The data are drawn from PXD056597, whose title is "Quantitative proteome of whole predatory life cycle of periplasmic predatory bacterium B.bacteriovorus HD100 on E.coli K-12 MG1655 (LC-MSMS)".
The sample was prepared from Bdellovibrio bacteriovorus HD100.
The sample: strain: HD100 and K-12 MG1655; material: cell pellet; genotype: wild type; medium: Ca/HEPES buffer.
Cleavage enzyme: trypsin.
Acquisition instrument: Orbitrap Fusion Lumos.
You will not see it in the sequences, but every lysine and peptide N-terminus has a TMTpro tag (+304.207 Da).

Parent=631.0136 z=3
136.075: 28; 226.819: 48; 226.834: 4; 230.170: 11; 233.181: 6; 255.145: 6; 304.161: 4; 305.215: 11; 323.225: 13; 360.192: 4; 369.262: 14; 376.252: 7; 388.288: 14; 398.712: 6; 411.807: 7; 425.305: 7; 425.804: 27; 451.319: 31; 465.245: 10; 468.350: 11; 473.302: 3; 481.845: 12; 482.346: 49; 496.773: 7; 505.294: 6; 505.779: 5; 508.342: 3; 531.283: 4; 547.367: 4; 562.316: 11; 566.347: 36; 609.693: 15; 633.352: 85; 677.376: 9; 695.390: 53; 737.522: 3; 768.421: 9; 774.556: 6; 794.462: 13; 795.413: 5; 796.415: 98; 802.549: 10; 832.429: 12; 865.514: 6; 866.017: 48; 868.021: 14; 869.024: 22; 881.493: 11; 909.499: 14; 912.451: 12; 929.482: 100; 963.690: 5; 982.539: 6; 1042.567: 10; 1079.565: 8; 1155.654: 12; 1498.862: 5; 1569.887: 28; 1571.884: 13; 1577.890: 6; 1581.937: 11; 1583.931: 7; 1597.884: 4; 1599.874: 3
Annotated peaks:
| m/z | ion |
|---|---|
| 451.319 | y1 |
| 566.347 | y2 |
| 695.390 | y3 |
| 794.462 | y4 |
| 881.493 | y5 |
| 982.539 | y6 |
| 376.252 | b1 |
| 505.294 | b2 |
| 562.316 | b3 |
| 633.352 | b4 |
| 796.415 | b5 |
| 909.499 | b6 |
| 677.376 | y3-H2O |
| 1079.565 | b8-H2O |
| 768.421 | a5 |
| 136.075 | imm. Y |
| 305.215 | tag ion |
Hits:
#1 AEGAYLTSVEDK (firm, 99%)
Modified residues: only the fixed ones
Precursor mass error: -2.2 ppm
Share of listed intensity explained: 41%
Backbone bonds with an ion: 11 of 11
Protein's organism: Bdellovibrio bacteriovorus
Order not fixed by the main ion series: none